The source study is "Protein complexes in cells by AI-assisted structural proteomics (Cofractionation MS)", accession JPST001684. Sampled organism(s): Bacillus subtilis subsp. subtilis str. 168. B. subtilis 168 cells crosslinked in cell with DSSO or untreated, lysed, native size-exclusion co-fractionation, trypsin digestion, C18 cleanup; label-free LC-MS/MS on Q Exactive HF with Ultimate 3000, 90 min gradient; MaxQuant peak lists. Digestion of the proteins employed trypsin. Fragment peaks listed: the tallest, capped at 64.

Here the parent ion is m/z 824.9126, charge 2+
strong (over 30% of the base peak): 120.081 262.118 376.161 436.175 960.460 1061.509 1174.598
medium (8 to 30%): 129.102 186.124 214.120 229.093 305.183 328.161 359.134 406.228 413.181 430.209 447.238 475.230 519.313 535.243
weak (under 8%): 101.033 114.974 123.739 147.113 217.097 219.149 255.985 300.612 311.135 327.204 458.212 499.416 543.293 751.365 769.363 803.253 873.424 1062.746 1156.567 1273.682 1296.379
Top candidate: FNNVLTSN[Ammonia-loss]GAEITGTK
How sure: fair, 70%
Precursor neutral mass: 1647.811 Da
Marked peaks: 120.081 (imm F) | 129.102 (y1-H2O) | 147.113 (y1) | 186.124 (int. NV-CO) | 214.120 (int. NV) | 229.093 (int. NN) | 262.118 (b2) | 305.183 (y3) | 327.204 (int. NVL) | 328.161 (int. NNV) | 359.134 (b3-NH3) | 376.161 (b3) | 406.228 (y4) | 447.238 (a4) | 458.212 (b4-NH3) | 475.230 (b4) | 519.313 (y5) | 751.365 (y15++) | 873.424 (b8) | 960.460 (y10) | 1061.509 (y11) | 1156.567 (y12-H2O) | 1174.598 (y12) | 1273.682 (y13)